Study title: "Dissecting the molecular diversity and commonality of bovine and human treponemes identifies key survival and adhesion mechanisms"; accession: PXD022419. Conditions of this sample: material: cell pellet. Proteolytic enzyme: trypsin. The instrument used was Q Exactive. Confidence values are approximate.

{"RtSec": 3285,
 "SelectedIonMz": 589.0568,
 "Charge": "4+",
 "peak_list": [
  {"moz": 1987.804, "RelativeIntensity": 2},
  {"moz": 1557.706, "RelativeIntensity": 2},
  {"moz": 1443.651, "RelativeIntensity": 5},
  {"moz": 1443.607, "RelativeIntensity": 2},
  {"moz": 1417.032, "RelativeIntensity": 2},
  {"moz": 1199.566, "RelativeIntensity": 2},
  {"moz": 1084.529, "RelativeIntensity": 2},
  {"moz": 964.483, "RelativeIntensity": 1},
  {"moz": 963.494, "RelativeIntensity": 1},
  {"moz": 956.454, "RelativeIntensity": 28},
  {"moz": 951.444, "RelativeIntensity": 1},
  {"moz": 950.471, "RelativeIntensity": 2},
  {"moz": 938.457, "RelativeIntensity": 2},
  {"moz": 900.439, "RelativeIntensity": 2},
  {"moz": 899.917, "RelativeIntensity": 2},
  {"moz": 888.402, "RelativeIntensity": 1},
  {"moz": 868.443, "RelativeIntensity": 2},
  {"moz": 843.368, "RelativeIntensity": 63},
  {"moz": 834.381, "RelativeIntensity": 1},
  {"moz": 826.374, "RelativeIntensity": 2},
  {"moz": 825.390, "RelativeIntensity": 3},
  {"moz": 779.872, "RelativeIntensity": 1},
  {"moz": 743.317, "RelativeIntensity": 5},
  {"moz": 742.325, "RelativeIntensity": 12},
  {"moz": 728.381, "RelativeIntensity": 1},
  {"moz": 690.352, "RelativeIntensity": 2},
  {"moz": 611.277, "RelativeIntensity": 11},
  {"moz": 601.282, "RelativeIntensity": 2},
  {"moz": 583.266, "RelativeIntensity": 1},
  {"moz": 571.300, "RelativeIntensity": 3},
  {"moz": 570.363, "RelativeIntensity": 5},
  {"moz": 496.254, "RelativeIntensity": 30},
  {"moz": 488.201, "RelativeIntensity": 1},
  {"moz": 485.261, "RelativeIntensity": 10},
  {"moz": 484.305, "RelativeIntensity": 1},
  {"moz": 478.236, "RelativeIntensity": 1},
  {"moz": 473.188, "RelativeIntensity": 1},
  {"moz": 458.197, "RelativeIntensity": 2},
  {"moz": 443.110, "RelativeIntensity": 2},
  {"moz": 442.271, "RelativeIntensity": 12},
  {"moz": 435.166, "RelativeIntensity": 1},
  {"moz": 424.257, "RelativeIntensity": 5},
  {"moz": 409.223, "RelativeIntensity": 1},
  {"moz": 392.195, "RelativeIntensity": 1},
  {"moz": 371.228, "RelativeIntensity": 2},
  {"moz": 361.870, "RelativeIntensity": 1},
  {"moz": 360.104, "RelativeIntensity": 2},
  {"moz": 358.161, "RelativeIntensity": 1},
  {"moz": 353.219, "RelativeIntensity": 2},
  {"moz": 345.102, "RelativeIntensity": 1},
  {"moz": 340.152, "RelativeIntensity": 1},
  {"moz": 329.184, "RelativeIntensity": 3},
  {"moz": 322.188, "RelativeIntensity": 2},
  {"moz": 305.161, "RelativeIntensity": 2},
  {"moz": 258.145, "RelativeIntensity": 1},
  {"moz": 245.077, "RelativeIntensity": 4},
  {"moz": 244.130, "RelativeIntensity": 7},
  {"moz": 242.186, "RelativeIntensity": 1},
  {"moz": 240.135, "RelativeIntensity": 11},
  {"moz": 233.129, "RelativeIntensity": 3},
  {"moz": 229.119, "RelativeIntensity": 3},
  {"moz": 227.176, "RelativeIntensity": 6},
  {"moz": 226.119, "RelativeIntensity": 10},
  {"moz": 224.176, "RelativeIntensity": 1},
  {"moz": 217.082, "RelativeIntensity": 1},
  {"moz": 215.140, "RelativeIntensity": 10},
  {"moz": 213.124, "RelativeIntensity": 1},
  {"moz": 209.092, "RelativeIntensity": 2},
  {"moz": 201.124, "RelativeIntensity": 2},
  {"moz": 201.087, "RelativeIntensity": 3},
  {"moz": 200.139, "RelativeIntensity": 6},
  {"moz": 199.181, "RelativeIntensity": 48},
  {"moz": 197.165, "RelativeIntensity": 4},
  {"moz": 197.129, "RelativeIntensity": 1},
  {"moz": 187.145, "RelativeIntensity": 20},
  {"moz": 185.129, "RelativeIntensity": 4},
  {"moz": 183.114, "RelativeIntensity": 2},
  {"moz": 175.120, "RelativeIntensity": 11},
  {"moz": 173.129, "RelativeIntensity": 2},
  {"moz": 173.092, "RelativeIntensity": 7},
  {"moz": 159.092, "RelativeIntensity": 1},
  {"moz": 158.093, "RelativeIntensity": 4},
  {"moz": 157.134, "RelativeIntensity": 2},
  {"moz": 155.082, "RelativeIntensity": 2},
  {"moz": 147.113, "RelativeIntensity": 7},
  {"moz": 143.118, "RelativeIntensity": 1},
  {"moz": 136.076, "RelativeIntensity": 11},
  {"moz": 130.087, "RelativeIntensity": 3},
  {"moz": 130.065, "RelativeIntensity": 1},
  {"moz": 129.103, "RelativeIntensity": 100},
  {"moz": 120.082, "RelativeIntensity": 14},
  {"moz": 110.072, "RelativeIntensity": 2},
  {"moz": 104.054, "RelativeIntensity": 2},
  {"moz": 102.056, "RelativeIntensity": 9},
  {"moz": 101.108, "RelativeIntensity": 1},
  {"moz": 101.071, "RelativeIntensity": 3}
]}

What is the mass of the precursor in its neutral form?
2352.198 Da, found by subtracting 1.00728 from the m/z and multiplying the difference by 4.

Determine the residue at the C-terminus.
R (arginine).

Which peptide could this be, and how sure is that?
LIAEKLEIDEDKITMDSSFR (near certain)

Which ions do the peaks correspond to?
101.108 immonium K, 102.056 immonium E, 104.054 immonium M, 120.082 immonium F, 157.134 internal-IA-CO, 158.093 y1-NH3, 173.092 internal-AE-CO, 175.120 y1, 185.129 internal-IA, 187.145 internal-IT-CO, 197.129 internal-IT-H2O, 199.181 a2, 201.087 internal-AE, 201.124 internal-ID-CO, 215.140 internal-IT, 217.082 internal-DE-CO, 227.176 b2, 229.119 internal-ID, 240.135 internal-EK-H2O, 242.186 internal-KL, 244.130 internal-DK, 245.077 internal-DE, 258.145 internal-EK, 305.161 y2-NH3, 322.188 y2, 329.184 internal-AEK, 340.152 internal-EID-H2O, 353.219 internal-EKL-H2O, 358.161 internal-EID, 360.104 internal-DED, 371.228 internal-EKL, 392.195 y3-NH3, 409.223 y3, 473.188 internal-IDED, 478.236 y4-H2O, 488.201 internal-DEDK, 496.254 y4, 611.277 y5, 742.325 y6, 834.381 y14-H2O++, 843.368 y7, 899.917 y15++, 938.457 y8-H2O, 956.454 y8, 964.483 b17-NH3++, 1084.529 y9, 1199.566 y10, 1443.651 y12

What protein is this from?
Acyl carrier protein (acpP, A0A0B7GWF3, Treponema phagedenis), residues 11 to 30.

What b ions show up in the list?
b2.

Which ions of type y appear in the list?
y1, y2, y3, y4, y5, y6, y7, y8, y9, y10, y12 and y15.

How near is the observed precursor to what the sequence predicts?
We calculate m/z 589.0543, so the error is +4.2 ppm.